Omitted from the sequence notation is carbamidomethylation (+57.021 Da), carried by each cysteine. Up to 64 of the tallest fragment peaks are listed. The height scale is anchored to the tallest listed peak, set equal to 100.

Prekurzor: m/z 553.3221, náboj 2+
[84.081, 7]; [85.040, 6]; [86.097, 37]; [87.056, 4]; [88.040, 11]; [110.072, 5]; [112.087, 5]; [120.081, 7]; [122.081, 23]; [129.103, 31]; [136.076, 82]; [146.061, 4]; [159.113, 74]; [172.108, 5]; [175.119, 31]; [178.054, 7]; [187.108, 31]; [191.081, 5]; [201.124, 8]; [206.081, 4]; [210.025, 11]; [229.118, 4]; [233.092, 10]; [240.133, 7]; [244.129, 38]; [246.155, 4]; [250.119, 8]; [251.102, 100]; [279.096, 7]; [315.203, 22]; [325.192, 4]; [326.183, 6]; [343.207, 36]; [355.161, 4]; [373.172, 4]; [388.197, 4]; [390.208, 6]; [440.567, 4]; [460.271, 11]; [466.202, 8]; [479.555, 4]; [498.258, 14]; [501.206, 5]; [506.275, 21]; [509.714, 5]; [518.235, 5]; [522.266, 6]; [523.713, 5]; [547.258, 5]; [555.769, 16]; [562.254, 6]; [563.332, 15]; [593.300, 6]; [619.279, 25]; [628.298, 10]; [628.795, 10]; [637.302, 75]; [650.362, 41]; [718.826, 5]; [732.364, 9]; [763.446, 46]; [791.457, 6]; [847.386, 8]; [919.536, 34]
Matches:
  SVGVISPYRK, probability 99%
Mods: none; Formula: C50H84N14O14; Theoretical neutral mass: 1104.6291 Da; Backbone bonds with an ion: 5 of 9; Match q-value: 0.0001; Source protein: Helicase MOV-10 (MOV10, Q9HCE1); Protein positions: 826-835; Organism: Homo sapiens
Assignments:
84.081 imm. K-NH3
86.097 imm. L/I
112.087 imm. R-NH3
129.103 y1-H2O
136.076 imm. Y
159.113 a2
187.108 b2
244.129 b3
460.271 y8(2+)
563.332 y4
650.362 y5
763.446 y6
919.536 y8

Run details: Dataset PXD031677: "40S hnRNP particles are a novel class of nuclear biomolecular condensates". Organism: Homo sapiens. The protease used was trypsin.